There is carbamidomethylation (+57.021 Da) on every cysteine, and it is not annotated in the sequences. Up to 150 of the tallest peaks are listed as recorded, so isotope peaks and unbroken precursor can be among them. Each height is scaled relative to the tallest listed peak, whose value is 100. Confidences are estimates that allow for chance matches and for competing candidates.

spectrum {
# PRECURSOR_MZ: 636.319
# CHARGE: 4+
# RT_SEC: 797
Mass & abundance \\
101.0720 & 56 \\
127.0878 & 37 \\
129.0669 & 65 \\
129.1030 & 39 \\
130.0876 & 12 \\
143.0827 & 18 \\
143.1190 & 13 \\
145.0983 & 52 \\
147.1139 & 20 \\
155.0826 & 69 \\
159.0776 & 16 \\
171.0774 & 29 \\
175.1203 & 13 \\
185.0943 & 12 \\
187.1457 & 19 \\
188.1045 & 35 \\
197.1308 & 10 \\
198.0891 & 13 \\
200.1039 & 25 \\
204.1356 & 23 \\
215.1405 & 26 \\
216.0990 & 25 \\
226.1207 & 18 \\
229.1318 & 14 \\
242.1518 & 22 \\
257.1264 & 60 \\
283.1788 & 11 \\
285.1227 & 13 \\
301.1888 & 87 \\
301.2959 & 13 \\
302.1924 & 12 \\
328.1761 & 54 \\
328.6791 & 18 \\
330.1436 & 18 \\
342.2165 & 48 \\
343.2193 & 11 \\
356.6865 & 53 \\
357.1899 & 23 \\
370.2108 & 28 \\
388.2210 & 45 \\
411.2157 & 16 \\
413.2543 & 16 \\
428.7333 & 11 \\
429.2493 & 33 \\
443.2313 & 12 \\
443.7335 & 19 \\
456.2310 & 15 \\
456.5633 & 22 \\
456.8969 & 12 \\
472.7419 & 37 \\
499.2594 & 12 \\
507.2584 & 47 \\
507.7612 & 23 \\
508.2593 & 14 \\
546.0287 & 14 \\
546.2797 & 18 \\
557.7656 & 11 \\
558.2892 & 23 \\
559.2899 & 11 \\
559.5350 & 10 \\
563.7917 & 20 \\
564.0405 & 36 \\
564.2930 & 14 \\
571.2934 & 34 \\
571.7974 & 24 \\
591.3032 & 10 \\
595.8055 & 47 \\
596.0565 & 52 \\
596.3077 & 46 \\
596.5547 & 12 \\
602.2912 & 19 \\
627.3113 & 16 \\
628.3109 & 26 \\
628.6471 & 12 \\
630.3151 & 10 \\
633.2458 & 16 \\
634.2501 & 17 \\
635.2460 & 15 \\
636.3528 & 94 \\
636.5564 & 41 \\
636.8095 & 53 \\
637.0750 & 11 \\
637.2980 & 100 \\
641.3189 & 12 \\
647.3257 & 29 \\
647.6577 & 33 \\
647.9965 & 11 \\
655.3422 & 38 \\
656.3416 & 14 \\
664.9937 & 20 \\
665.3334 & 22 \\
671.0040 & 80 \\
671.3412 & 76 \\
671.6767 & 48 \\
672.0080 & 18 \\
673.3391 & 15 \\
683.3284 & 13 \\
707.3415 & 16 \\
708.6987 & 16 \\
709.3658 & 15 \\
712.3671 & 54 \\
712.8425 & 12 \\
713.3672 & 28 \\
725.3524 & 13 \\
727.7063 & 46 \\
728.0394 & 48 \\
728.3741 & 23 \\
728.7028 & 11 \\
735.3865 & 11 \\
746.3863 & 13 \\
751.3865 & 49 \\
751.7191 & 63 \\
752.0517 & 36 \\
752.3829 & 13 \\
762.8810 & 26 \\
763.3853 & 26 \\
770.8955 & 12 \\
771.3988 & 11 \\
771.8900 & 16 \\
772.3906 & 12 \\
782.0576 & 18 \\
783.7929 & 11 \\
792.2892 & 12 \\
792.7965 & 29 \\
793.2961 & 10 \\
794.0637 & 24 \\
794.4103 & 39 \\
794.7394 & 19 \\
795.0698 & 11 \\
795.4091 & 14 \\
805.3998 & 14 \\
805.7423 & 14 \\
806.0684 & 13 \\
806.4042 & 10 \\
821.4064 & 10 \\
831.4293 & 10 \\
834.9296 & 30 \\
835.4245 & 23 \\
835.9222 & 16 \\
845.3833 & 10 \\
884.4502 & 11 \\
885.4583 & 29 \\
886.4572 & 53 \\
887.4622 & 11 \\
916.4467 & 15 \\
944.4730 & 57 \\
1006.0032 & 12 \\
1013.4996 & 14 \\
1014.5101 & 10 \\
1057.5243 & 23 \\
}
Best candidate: QQLFIVCEPCQ(deam)PPLVKN(deam)MGPGK (confidence 25%)
Matched peaks: 147.1139 = y1 | 204.1356 = y2 | 301.1888 = y3 | 762.8810 = y14++ | 1013.4996 = y18++ | 805.3998 = y21+++ | 257.1264 = b2 | 370.2108 = b3 | 129.1030 = y1-H2O | 130.0876 = y1-NH3 | 283.1788 = y3-H2O | 101.0720 = a1 | 229.1318 = a2 | 342.2165 = a3 | 302.1924 = y3 isotope | 343.2193 = a3 isotope | 763.3853 = y14++ isotope

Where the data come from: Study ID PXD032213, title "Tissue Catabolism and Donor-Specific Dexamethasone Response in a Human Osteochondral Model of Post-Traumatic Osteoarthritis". Organism of origin: Homo sapiens. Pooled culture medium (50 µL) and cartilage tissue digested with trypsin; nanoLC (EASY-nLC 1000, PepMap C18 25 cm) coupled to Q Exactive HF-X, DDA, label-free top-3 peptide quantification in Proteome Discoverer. Sample conditions: material: explant culture medium; clinical group: normal (Collins grade 0-1); treatment: mechanical injury + TNF-alpha/IL-6/sIL-6R; dose: 60% strain impact; 25 ng/mL TNF-alpha + 50 ng/mL IL-6 + 250 ng/mL sIL-6R; time: pooled medium days 3-21; medium: low-glucose phenol red-free DMEM. The digesting enzyme was trypsin. Setup: Q Exactive HF-X, HCD.